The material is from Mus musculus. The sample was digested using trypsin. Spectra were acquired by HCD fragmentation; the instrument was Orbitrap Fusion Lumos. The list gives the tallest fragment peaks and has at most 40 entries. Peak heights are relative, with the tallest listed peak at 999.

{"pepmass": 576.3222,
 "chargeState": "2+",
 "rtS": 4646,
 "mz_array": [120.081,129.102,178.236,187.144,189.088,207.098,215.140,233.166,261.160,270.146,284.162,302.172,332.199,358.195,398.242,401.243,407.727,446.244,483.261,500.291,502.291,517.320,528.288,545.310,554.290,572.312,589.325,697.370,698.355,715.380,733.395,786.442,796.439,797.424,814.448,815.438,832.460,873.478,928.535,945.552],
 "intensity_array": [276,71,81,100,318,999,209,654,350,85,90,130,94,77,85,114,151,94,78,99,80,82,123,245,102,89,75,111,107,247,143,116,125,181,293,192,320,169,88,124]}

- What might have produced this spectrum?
  FLANVSTVLTS
P(correct): 0.99
Not ruled out: none

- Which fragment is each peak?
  {"y2": 207.098, "b2": 261.160, "b3": 332.199, "b4": 446.244, "b5": 545.310, "b7": 733.395, "b8": 832.460, "b9": 945.552, "y2-H2O": 189.088, "y3-H2O": 302.172, "y4-H2O": 401.243, "y5-H2O": 502.291, "y6-H2O": 589.325, "y9-H2O": 873.478, "b5-NH3": 528.288, "b7-H2O": 715.380, "b8-H2O": 814.448, "b8-NH3": 815.438, "a2": 233.166, "a5": 517.320, "internal LT-CO": 187.144, "internal LT": 215.140, "internal LANV": 398.242, "Imm-F": 120.081}

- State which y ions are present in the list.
  y2.

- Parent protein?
  Hemoglobin subunit alpha (HBA, P01966, Bos taurus), residues 129 to 139.